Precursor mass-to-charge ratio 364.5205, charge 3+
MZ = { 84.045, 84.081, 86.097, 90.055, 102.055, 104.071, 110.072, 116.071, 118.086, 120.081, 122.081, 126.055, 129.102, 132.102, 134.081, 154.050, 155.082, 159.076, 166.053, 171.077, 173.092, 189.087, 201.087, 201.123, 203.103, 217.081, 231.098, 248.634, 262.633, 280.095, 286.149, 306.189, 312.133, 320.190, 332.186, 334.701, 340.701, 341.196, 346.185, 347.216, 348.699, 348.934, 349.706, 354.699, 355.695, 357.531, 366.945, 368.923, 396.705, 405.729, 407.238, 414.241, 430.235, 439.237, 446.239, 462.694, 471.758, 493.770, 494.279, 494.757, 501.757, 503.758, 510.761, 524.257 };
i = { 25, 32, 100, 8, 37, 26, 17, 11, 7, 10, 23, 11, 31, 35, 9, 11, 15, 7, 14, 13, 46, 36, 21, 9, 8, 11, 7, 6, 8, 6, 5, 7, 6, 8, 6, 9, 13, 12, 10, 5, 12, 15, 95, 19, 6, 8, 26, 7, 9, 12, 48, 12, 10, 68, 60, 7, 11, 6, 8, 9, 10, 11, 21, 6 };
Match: AEVERVKNM[+15.9949] (confidence 99%)
Calculated monoisotopic mass: 1090.5441 Da | Bond coverage: 6 of 8 | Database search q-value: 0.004 | Protein: Unconventional myosin-Id (MYO1D, O94832) | Location: 129-137 | Protein's organism: Homo sapiens | Neutral mass: 1090.540 Da | Residues whose order the peaks leave open: R5-K7
Annotated peaks:
m/z 84.05: imm. E-H2O
m/z 84.08: imm. K-NH3
m/z 102.06: imm. E
m/z 166.05: y1
m/z 173.09: a2
m/z 201.09: b2
m/z 280.10: y2
m/z 332.19: y5++
m/z 396.71: y6++
m/z 414.24: y7-CH4SO++
m/z 446.24: y7++
m/z 501.76: y8-H2O++
m/z 510.76: y8++

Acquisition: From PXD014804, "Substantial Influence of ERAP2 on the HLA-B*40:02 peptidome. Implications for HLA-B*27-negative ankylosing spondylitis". The sample comes from Homo sapiens. Prep note: protease digestion skipped. The mass spectrometer used was Q Exactive, with HCD as the fragmentation method.